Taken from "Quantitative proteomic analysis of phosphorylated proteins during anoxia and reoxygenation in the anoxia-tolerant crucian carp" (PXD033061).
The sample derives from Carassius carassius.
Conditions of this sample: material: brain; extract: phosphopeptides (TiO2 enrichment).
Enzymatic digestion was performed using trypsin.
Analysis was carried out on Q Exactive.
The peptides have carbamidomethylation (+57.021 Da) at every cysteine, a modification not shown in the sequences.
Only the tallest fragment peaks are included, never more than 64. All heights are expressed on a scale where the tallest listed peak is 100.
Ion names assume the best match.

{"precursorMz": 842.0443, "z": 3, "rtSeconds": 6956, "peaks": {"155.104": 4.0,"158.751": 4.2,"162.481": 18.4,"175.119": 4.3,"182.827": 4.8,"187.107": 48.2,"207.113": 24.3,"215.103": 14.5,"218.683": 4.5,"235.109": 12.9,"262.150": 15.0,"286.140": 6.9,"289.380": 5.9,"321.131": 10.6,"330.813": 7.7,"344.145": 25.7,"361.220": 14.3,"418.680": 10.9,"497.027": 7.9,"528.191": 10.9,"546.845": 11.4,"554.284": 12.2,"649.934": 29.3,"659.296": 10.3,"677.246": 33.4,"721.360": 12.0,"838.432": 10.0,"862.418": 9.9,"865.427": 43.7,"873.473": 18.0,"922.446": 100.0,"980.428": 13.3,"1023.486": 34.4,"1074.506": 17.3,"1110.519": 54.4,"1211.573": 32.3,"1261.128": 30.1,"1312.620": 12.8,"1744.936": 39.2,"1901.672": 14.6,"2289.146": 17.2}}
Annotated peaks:
ion	m/z
y9	922.446
y11	1110.519
a2	187.107
y8	865.427
y10	1023.486
y12	1211.573
b3	344.145
y2	262.150
b2	215.103
y3	361.220
b9	980.428
y13	1312.620
y6	721.360
b5-H2O	528.191
b6	659.296
y1	175.119
Top hit: DVESDLASYTMTTSTGGSCTVVSR, probability 99%
Modified residues: only the fixed ones; Molecular formula: C101H166N28O43S2; Mass error: +0.2 ppm; Matched intensity: 55%; Bond coverage: 14 of 23; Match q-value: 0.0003